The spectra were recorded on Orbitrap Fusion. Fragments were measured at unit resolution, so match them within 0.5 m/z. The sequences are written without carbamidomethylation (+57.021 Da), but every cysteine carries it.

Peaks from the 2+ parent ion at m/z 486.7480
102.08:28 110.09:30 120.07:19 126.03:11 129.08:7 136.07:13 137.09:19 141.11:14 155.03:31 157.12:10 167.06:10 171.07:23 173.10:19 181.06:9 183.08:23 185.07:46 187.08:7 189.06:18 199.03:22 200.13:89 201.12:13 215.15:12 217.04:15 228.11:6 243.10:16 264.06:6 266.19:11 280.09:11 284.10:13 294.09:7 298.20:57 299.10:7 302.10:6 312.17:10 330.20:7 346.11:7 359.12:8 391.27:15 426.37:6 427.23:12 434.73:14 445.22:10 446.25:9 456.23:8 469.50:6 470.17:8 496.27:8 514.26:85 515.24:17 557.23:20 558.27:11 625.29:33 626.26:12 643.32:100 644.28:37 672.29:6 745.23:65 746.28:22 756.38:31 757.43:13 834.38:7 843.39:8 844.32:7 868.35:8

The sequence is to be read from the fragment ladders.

Charge 2+ and m/z 486.7480 put the neutral mass of the precursor at 971.481 Da.

y series, reading in from the C-terminus, initial value water plus a proton (19.018):
y? 185.07: +166.05 = a gap, not read here
y? 298.20: +113.13 = L/I
y? 427.23: +129.03 = E
y? 514.26: +87.03 = S
y? 643.32: +129.06 = E
y? 756.38: +113.06 = L/I
y? 843.39: +87.01 = S
MH+ minus the last y ion: 129.10 = E

Take a proton (1.007) as the start and read the b series from the N-terminus:
b2 217.04: +216.03 = tentatively D + T, or E + S, order unknown
b3 330.20: +113.16 = L/I

The steps fix ESLESEL[gap 166.05], where a mass stands for residues that they leave open. Any L could be I.

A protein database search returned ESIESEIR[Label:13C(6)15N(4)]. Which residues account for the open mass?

- R[Label:13C(6)15N(4)]: calculated 166.109, observed 166.05
The whole peptide comes to 971.480 Da, against 971.481 measured.

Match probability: 99%
Identified fragments: y1 = 185.07; y2 = 298.20; y3 = 427.23; y4 = 514.26; y5 = 643.32; y6 = 756.38; y7 = 843.39; b2 = 217.04; b3 = 330.20; y1-H2O = 167.06; y2-H2O = 280.09; y4-H2O = 496.27; b2-H2O = 199.03; b3-H2O = 312.17; a1 = 102.08; a2 = 189.06; a3 = 302.10; y4 M+1 = 515.24; y5 M+1 = 644.28; y6 M+1 = 757.43